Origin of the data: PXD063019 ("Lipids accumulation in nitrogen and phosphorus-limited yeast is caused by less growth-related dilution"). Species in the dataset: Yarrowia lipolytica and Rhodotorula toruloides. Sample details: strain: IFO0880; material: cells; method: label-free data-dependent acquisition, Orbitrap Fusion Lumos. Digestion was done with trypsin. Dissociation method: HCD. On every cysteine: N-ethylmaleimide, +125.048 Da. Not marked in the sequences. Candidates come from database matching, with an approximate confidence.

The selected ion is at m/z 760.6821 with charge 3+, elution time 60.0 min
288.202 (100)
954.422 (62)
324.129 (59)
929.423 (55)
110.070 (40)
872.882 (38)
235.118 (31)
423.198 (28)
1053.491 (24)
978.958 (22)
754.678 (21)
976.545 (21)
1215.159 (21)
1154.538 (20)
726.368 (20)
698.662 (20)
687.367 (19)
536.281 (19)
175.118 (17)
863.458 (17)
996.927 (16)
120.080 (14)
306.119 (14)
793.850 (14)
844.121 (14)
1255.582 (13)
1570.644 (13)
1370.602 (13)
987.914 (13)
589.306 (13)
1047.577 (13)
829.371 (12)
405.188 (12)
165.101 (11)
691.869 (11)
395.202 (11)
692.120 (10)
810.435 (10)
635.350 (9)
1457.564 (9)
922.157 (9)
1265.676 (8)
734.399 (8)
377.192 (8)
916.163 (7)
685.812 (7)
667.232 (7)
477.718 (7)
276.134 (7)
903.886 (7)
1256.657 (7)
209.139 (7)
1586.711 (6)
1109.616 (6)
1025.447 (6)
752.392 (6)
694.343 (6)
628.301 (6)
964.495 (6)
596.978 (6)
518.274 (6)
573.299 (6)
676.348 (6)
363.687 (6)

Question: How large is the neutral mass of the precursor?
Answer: Neutral mass: 2279.024 Da; formula: (m/z − 1.00728) × 3.

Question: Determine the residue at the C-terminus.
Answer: R = arginine.

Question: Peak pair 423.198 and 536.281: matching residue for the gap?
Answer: Between the peaks lies a gap of 113.083, matching leucine or isoleucine (L/I), for which the residue mass is 113.084.

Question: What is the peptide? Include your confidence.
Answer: EGHVLSASEDTTVCHWDIR
Match probability: 99%
Competing matches: none found

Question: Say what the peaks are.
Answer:
- y(1), 175.118
- y(2), 288.202
- y(4), 589.306
- y(5), 726.368
- y(5)^2+, 363.687
- y(6), 954.422
- y(6)^2+, 477.718
- y(7), 1053.491
- y(8), 1154.538
- y(9), 1255.582
- y(9)^2+, 628.301
- y(10), 1370.602
- y(10)^2+, 685.812
- y(12), 1586.711
- y(12)^2+, 793.850
- y(13)^2+, 829.371
- y(14)^2+, 872.882
- y(15)^2+, 929.423
- y(16)^2+, 978.958
- y(17)^3+, 698.662
- b(3), 324.129
- b(4), 423.198
- b(5), 536.281
- b(7), 694.343
- b(10), 1025.447
- b(17)^2+, 996.927
- b(3)-18, 306.119
- b(4)-18, 405.188
- b(5)-18, 518.274
- b(7)-18, 676.348
- b(17)-18^2+, 987.914
- a(4), 395.202
- precursor-18^3+, 754.678
- int(CHWD), 667.232
- imm. H, 110.070